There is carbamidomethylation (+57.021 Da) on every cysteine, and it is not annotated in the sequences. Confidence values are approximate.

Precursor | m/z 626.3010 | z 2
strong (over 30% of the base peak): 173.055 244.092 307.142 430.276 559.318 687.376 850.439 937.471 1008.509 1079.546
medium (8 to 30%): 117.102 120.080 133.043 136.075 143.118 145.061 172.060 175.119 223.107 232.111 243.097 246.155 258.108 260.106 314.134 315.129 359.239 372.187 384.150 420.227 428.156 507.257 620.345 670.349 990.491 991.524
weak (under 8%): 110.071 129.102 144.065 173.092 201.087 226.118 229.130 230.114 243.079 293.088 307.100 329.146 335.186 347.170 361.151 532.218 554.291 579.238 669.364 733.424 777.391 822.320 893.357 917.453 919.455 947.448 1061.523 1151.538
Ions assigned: y1+ +R = 175.119 | y2+ +A = 246.155 | y3+ +L = 359.239 | y4+ +A = 430.276 | y5+ +E = 559.318 | y6+ +Q = 687.376 | y7+ +Y = 850.439 | y8+ +S = 937.471 | y9+ +A = 1008.509 | y10+ +A = 1079.546 | b1+ +[+43.0058]-E = 173.055 | b2+ +A = 244.092 | b3+ +A = 315.129 | b7+ = 822.320 | b8+ +A = 893.357 | y2-NH3+ = 229.130 | y6-H2O+ = 669.364 | y6-NH3+ = 670.349 | y6-H2O++ = 335.186 | y8-H2O+ = 919.455 | y9-H2O+ = 990.491 | b4-H2O+ = 384.150 | a1+ = 145.061 | EA-CO internal = 173.092 | EA internal = 201.087 | AAS internal = 230.114 | QE internal = 258.108 | QEA internal = 329.146 | Imm-Y = 136.075
Putative peptide: [+43.0058]-EAASYQEALAR, 0.99
PTMs: carbamylation on the N-terminus
Monoisotopic mass: 1250.5891 Da
Explained intensity: 67%
Bond coverage: 10 of 10
Taxon: Homo sapiens
Precursor neutral mass: 1250.587 Da
Residues the ladder does not order: none

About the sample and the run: The analysed material came from Homo sapiens. Conditions of this sample: clinical group: histologically normal; time: adult; material: spinal cord; extract: basic reversed-phase peptide fractionation; method: basic reversed-phase fractionation, LTQ Orbitrap Elite; fraction: 19. Digestion: trypsin. The data were collected using HCD fragmentation.